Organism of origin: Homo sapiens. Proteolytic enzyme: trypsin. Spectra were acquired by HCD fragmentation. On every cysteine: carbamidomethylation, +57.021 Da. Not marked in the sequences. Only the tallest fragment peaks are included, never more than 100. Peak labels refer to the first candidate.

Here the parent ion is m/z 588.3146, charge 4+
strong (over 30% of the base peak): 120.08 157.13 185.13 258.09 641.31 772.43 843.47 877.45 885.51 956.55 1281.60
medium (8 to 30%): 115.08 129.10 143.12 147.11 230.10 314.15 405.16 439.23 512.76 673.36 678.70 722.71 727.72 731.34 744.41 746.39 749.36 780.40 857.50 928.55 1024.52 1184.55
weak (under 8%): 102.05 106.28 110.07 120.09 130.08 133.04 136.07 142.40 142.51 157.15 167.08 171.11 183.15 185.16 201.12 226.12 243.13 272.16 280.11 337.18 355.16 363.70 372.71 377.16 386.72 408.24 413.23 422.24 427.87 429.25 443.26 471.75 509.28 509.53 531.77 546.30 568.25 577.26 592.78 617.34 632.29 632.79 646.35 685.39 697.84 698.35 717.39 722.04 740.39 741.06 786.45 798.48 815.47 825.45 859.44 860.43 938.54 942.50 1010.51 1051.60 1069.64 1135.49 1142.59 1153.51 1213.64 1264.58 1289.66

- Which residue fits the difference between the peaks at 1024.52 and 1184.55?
  The match is cysteine (C) with carbamidomethylation: gap 160.03, residue mass 160.03.

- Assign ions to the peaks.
  y1 +K 147.11, y4 +RQD 546.30, y5 +A 617.34, y6 +Y 780.40, y7 +P 877.45, y7++ 439.23, y8 +F 1024.52, y8++ 512.76, y9 +C 1184.55, y9++ 592.78, y10 +P 1281.60, y10++ 641.31, y10+++ 427.87, y11++ +I 697.84, y19+++ 722.71, y20+++ +A 746.39, b2 +IA 185.13, b3 +S 272.16, b7 685.39, b8 +T 786.45, b9++ +A 429.25, b10 +V 956.55, b11 +I 1069.64, y1-NH3 130.08, y7-H2O 859.44, y7-NH3 860.43, y10-NH3 1264.58, y10-H2O++ 632.29, y10-NH3++ 632.79, b10-H2O 938.54, a2 157.13, a10 928.55, internal AV 171.11, internal VT 201.12, internal PC-CO 230.10, internal PC 258.09, internal PCF 405.16, internal PYARQD 731.34, immonium F 120.08, immonium Y 136.07, y11++ iso1 698.35

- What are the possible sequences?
  IASASRVTAVIPCFPYARQDK
Confidence in the match: 99%
Other candidates: none found

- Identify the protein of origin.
  Ribose-phosphate pyrophosphokinase 1 (PRPS1, P60891), residues 79 to 99; it is shared, with other genes numbering 1.

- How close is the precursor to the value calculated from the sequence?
  Theoretical m/z 588.3139; mass error +1.3 ppm.